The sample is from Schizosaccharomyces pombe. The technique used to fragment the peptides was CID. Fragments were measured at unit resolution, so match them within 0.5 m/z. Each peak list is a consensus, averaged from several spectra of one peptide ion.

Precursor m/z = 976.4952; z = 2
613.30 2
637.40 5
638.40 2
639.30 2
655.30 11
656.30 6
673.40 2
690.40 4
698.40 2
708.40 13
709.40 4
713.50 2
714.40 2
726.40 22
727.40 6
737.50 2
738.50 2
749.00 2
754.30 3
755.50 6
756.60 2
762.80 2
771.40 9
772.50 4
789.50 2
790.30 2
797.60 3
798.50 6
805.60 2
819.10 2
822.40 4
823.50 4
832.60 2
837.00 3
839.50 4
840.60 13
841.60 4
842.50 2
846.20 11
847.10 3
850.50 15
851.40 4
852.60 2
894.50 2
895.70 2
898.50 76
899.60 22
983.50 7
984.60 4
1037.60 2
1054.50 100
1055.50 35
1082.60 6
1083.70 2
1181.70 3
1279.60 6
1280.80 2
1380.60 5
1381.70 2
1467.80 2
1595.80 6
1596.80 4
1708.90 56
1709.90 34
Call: DQRGANEVIAPGATSGALPQ
Chance of being right: 95%
Alternative assignments: -
Modified residues: none
Chemical formula: C81H134N26O30
Explained intensity: 74%
Bonds covered: 9 of 19
Protein match: Mitochondrial import receptor subunit tom22 (tom22, O13813)
Stretches of unproven order: D1-Q2, R3-E7, P11-A13, G16-A17, L18-Q20
Annotated peaks: 1054.50 -> b10 | 898.50 -> y10 | 1708.90 -> y18 | 1055.50 -> b10 iso1 | 1709.90 -> y18 iso1 | 899.60 -> y10 iso1 | 726.40 -> y8-H2O | 846.20 -> y18-H2O++ or b18-H2O++ | 655.30 -> y7-H2O | 771.40 -> b7 | 983.50 -> b9 | 1595.80 -> b17 | 1082.60 -> y12 | 1279.60 -> b13 | 1380.60 -> b14 | 984.60 -> b9 iso1 | 772.50 -> b7 iso1 | 1596.80 -> b17 iso1 | 754.30 -> b7-NH3 | 1181.70 -> y13 | 1083.70 -> y12 iso1 | 673.40 -> y7 | 1037.60 -> b10-NH3 | 1381.70 -> b14 iso1 | 1467.80 -> b15